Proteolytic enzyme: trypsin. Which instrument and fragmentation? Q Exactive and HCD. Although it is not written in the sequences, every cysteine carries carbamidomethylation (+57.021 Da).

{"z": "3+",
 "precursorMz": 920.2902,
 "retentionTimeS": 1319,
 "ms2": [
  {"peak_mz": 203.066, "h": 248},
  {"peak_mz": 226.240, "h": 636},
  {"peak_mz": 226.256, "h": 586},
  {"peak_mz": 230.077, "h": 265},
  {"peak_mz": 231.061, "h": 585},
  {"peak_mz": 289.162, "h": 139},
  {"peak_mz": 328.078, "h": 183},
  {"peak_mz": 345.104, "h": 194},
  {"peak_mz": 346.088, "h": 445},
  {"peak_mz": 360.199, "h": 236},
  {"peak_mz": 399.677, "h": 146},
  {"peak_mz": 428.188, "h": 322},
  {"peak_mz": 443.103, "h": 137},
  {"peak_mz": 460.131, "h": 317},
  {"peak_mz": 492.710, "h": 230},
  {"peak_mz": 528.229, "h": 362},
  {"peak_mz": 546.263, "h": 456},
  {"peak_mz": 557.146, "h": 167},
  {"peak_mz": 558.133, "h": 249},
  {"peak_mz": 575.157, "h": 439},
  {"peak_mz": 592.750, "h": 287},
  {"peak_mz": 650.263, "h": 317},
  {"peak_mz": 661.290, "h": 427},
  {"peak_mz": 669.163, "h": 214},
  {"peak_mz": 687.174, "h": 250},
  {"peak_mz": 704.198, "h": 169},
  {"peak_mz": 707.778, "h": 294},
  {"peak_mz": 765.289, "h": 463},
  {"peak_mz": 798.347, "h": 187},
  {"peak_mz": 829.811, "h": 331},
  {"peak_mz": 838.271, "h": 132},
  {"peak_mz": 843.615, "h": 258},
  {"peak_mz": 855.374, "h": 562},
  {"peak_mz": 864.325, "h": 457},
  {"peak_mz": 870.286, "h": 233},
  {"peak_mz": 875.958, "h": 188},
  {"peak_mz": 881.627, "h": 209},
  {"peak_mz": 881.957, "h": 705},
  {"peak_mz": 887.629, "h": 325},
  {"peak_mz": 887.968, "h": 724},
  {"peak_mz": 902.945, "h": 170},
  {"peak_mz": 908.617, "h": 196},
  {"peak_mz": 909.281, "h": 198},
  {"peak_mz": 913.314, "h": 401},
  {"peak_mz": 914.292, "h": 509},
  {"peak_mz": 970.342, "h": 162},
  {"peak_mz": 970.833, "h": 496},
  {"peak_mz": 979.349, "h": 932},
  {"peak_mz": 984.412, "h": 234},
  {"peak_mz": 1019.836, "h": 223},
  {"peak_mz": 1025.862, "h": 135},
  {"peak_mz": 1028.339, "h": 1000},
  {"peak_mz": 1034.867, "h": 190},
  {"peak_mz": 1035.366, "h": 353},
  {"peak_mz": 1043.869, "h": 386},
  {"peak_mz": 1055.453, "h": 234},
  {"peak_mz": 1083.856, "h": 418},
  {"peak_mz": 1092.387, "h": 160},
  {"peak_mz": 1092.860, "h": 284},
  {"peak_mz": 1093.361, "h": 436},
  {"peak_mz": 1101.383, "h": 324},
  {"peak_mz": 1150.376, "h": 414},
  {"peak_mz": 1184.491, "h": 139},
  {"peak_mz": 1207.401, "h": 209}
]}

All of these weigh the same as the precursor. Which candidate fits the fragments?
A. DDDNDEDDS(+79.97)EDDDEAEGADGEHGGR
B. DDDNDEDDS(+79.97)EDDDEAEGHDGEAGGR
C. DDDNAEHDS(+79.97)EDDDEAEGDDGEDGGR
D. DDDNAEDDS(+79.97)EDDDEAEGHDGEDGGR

Option B. Matched b and y fragment ions: 26 for A, 29 for B, 6 for C and 6 for D.

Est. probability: 0.99
Labelled peaks:
a2: 203.07
int DN: 230.08
b2: 231.06
y3: 289.16
b3-H2O: 328.08
int DDN: 345.10
b3: 346.09
y4: 360.20
y8²⁺: 399.68
y9²⁺: 428.19
b4-NH3: 443.10
b4: 460.13
y10²⁺: 492.71
y11²⁺: 528.23
y6: 546.26
b5-H2O: 557.15
b5-NH3: 558.13
b5: 575.16
y12²⁺: 592.75
y13²⁺: 650.26
y7: 661.29
b6-NH3: 687.17
b6: 704.20
y14²⁺: 707.78
y15²⁺: 765.29
y8: 798.35
y16²⁺: 829.81
y9: 855.37
y17-H3PO4²⁺: 864.33
parent-H3PO4³⁺: 887.63
parent-H3PO4³⁺ isotope: 887.97
y17²⁺: 913.31
parent-H2O³⁺: 914.29
y18²⁺: 970.83
y19-H3PO4²⁺: 979.35
y10: 984.41
y19²⁺: 1028.34
y20-H3PO4²⁺: 1043.87
y11: 1055.45
y20-H2O²⁺: 1083.86
y20²⁺: 1092.86
y20²⁺ isotope: 1093.36
y21-H3PO4²⁺: 1101.38
y21²⁺: 1150.38
y12: 1184.49
y22²⁺: 1207.40